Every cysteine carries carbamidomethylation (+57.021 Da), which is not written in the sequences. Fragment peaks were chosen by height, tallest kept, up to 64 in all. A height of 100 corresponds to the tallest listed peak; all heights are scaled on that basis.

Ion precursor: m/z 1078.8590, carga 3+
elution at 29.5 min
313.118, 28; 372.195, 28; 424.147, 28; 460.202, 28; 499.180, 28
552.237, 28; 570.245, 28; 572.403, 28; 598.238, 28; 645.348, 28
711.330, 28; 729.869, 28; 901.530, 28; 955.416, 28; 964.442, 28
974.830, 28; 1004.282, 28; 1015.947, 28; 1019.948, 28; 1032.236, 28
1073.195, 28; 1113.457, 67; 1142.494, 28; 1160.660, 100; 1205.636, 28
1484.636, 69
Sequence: [-17.0265]-QGGSEGVLDEASKNELSNEFGTTDVDAIIKK
Confidence: 0.90
Modified residues: cyclisation to pyroglutamate on the N-terminus | Observed mass: 3233.555 Da
Identified fragments: b(4) (313.118), b(5)-H2O (424.147), b(6) (499.180), y(5) (572.403), b(7) (598.238), y(12)-H2O++ (645.348), b(8) (711.330), y(8) (901.530), b(10) (955.416), b(19)++ (964.442), p-NH3+++ (1073.195), b(12) (1113.457), y(11) (1160.660), b(15) (1484.636)

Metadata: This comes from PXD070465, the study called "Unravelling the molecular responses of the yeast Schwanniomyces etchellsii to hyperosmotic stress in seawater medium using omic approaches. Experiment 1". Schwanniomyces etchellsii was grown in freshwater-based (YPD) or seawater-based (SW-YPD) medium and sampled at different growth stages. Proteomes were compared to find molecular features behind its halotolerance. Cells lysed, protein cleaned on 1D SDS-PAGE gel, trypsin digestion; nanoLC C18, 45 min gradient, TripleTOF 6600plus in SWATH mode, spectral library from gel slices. Recorded for this sample: organism: Schwanniomyces etchellsii; strain: CECT 11406; material: yeast cells. Enzyme used for proteolysis: trypsin. Instrument = TripleTOF 6600+.